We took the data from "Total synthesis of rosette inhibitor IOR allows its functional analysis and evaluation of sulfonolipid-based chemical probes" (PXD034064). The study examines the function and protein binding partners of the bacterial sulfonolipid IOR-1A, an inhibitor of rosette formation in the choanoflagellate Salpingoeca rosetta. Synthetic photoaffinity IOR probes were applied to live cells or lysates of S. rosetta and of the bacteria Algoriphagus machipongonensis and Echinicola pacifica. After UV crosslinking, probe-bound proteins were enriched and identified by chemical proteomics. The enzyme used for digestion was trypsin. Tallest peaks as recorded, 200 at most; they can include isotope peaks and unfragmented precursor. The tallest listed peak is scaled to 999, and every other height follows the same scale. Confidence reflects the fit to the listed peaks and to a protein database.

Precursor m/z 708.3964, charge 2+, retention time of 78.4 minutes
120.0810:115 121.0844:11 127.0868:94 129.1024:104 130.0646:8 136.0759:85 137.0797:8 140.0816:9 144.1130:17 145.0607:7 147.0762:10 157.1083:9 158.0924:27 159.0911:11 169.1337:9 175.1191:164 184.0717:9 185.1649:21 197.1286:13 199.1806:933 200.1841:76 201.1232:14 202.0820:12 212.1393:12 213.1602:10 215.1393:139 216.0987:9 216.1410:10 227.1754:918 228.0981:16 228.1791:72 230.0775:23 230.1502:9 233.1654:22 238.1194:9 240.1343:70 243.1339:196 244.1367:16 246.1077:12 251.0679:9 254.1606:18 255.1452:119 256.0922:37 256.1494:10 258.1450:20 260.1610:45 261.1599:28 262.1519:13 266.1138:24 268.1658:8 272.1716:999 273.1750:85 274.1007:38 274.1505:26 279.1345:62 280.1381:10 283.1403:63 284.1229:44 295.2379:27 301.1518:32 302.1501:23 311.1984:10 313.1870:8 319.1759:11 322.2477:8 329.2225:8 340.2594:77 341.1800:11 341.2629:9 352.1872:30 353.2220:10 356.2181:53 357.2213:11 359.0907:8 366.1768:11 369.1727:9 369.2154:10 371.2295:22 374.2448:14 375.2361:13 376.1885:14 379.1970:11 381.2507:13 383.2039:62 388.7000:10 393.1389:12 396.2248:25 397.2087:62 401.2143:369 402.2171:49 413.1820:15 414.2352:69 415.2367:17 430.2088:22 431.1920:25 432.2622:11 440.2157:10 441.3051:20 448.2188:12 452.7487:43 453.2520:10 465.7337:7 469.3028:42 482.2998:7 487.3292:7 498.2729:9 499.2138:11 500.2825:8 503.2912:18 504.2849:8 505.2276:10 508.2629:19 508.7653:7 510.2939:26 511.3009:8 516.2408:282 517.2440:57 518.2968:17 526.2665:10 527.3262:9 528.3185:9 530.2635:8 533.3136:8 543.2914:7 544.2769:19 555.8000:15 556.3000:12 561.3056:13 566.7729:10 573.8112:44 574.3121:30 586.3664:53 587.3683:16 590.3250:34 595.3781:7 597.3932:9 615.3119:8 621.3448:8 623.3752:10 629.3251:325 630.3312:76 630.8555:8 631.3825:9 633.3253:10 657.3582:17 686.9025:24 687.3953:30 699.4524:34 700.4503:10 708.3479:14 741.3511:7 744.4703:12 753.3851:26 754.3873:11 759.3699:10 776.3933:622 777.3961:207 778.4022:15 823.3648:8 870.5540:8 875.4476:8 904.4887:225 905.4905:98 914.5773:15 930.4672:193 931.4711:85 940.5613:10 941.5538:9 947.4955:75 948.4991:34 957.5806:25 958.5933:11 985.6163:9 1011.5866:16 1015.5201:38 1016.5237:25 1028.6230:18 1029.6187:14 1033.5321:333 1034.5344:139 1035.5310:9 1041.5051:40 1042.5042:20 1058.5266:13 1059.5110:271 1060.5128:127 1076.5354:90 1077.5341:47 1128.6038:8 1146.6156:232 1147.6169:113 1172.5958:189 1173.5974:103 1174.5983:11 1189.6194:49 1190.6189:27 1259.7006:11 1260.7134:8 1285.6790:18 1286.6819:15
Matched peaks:
175.1191 → y1 +R
272.1716 → y2 +P
401.2143 → y3 +E
516.2408 → y4 +D
629.3251 → y5 +I
776.3933 → y6 +F
388.7000 → y6++
947.4955 → y7 +K[Carbamyl]
1076.5354 → y8 +E
1189.6194 → y9 +I
227.1754 → b2 +LL
340.2594 → b3 +I
469.3028 → b4 +E
621.3448 → b10++
157.1083 → y1-H2O
158.0924 → y1-NH3
254.1606 → y2-H2O
255.1452 → y2-NH3
383.2039 → y3-H2O
499.2138 → y4-NH3
759.3699 → y6-NH3
930.4672 → y7-NH3
465.7337 → y7-NH3++
1058.5266 → y8-H2O
1059.5110 → y8-NH3
530.2635 → y8-NH3++
1172.5958 → y9-NH3
1285.6790 → y10-NH3
322.2477 → b3-H2O
623.3752 → b5-NH3
199.1806 → a2
441.3051 → a4
215.1393 → int IE-CO
233.1654 → int FI-CO
243.1339 → int IE
261.1599 → int FI
283.1403 → int EK[Carbamyl]-H2O
301.1518 → int EK[Carbamyl]
319.1759 → int K[Carbamyl]F
356.2181 → int LIE
376.1885 → int FID
396.2248 → int IEK[Carbamyl]-H2O
414.2352 → int IEK[Carbamyl]
430.2088 → int EK[Carbamyl]F-H2O
432.2622 → int K[Carbamyl]FI
448.2188 → int EK[Carbamyl]F
505.2276 → int FIDE
561.3056 → int IEK[Carbamyl]F
120.0810 → F immonium
121.0844 → F immonium M+1
200.1841 → a2 M+1
216.1410 → int IE-CO M+1
228.1791 → b2 M+1
244.1367 → int IE M+1
256.1494 → y2-NH3 M+1
273.1750 → y2 M+1
341.2629 → b3 M+1
357.2213 → int LIE M+1
402.2171 → y3 M+1
415.2367 → int IEK[Carbamyl] M+1
517.2440 → y4 M+1
630.3312 → y5 M+1
777.3961 → y6 M+1
778.4022 → y6 M+2
931.4711 → y7-NH3 M+1
948.4991 → y7 M+1
1060.5128 → y8-NH3 M+1
1077.5341 → y8 M+1
1173.5974 → y9-NH3 M+1
1174.5983 → y9-NH3 M+2
1190.6189 → y9 M+1
1286.6819 → y10-NH3 M+1
Top hit: LLIEK[Carbamyl]FIDEPR, 0.90
Calculated mass: 1414.7820 Da
Intensity explained: 70%
Stretches of unproven order: none